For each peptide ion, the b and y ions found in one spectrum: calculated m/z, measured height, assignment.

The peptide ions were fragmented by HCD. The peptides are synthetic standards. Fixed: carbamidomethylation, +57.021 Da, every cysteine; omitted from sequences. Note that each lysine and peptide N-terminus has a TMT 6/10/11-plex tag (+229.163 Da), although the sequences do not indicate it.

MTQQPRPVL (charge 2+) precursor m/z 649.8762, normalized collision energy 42
132.102; 2 <y1+>
231.170; 16 <y2+>
328.223; 50 <y3+>
361.211; 52 <b1+>
462.258; 46 <b2+>
484.324; 4 <y4+>
486.268; 56 <b6++>
534.795; 6 <b7++>
581.377; 40 <y5+>
584.329; 11 <b8++>
590.317; 86 <b3+>
709.436; 11 <y6+>
718.376; 100 <b4+>
815.428; 11 <b5+>
837.494; 10 <y7+>
938.542; 31 <y8+>

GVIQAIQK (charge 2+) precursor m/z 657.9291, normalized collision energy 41
287.192; 53 <b1+>
376.276; 55 <y1+>
386.260; 98 <b2+>
499.344; 52 <b3+>
504.334; 59 <y2+>
617.418; 32 <y3+>
627.403; 100 <b4+>
688.456; 35 <y4+>
698.440; 84 <b5+>
811.524; 38 <b6+>
816.514; 33 <y5+>
929.598; 23 <y6+>
939.582; 15 <b7+>

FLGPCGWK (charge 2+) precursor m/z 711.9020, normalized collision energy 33
376.276; 39 <y1+>
377.239; 100 <b1+>
390.207; 1 <y4++>
438.734; 9 <y5++>
467.244; 3 <y6++>
490.323; 67 <b2+>
523.786; 4 <y7++>
547.344; 41 <b3+>
562.355; 10 <y2+>
619.377; 18 <y3+>
644.397; 1 <b4+>
779.407; 5 <y4+>
804.428; 5 <b5+>
861.449; 5 <b6+>
876.460; 26 <y5+>
933.481; 45 <y6+>
1046.565; 25 <y7+>

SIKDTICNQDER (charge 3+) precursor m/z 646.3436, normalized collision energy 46
175.119; 59 <y1+>
304.162; 100 <y2+>
317.202; 29 <b1+>
394.276; 4 <b3++>
419.188; 3 <y3+>
430.286; 9 <b2+>
451.789; 46 <b4++>
502.313; 19 <b5++>
547.247; 3 <y4+>
558.855; 6 <b6++>
638.870; 2 <b7++>
661.290; 4 <y5+>
695.892; 2 <b8++>
821.321; 4 <y6+>
902.571; 2 <b4+>
1035.452; 9 <y8+>
1150.479; 2 <y9+>

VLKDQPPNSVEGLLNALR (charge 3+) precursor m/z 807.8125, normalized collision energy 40
175.119; 35 <y1+>
288.203; 3 <y2+>
329.239; 28 <b1+>
442.323; 15 <b2+>
457.807; 100 <b4++>
521.837; 41 <b5++>
570.363; 15 <b6++>
586.367; 8 <y5+>
675.911; 10 <b8++>
690.386; 10 <y13++>
719.427; 9 <b9++>
756.473; 28 <y7+>
833.482; 4 <b11++>
861.993; 14 <b12++>
885.515; 22 <y8+>
914.608; 21 <b4+>
975.077; 5 <b14++>
984.584; 6 <y9+>
1042.666; 11 <b5+>
1071.616; 12 <y10+>
1185.659; 13 <y11+>
1282.711; 28 <y12+>
1379.764; 29 <y13+>
1507.823; 8 <y14+>

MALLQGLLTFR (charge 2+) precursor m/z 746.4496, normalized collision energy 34
175.119; 97 <y1+>
322.187; 15 <y2+>
361.211; 90 <b1+>
423.235; 12 <y3+>
432.248; 84 <b2+>
536.319; 15 <y4+>
545.332; 99 <b3+>
658.416; 57 <b4+>
706.425; 43 <y6+>
786.474; 48 <b5+>
834.483; 56 <y7+>
843.496; 92 <b6+>
947.567; 58 <y8+>
956.580; 58 <b7+>
1060.651; 52 <y9+>
1069.664; 31 <b8+>
1131.688; 100 <y10+>
1170.712; 15 <b9+>
1317.780; 11 <b10+>

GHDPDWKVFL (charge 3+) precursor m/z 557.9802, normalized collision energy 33
132.102; 7 <y1+>
212.629; 13 <b2++>
270.142; 40 <b3++>
279.170; 23 <y2+>
287.192; 3 <b1+>
318.669; 10 <b4++>
376.182; 90 <b5++>
378.239; 13 <y3+>
424.251; 23 <b2+>
469.222; 20 <b6++>
539.278; 100 <b3+>
567.331; 7 <y7++>
647.851; 63 <b7++>
697.385; 37 <b8++>
735.497; 23 <y4+>
751.357; 27 <b5+>
770.919; 10 <b9++>
921.576; 17 <y5+>
1036.603; 3 <y6+>

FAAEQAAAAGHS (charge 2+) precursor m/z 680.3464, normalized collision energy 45
243.109; 73 <y2+>
300.130; 26 <y3+>
371.167; 13 <y4+>
377.239; 73 <b1+>
442.204; 5 <y5+>
448.276; 86 <b2+>
519.313; 100 <b3+>
648.355; 94 <b4+>
776.414; 65 <b5+>
847.451; 34 <b6+>
918.488; 18 <b7+>
989.525; 7 <b8+>

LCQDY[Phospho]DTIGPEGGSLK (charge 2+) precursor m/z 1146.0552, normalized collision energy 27
343.254; 32 <b1+>
376.276; 71 <y1+>
489.360; 22 <y2+>
503.285; 12 <b2+>
576.392; 7 <y3+>
631.344; 8 <b3+>
633.413; 8 <y4+>
690.435; 40 <y5+>
746.370; 46 <b4+>
819.477; 8 <y6+>
916.530; 30 <y7+>
973.552; 100 <y8+>
989.400; 10 <b5+>
1086.636; 18 <y9+>
1104.427; 69 <b6+>
1187.683; 69 <y10+>
1205.475; 17 <b7+>
1302.710; 6 <y11+>
1318.559; 47 <b8+>
1375.580; 21 <b9+>
1545.740; 20 <y12+>
1601.676; 17 <b11+>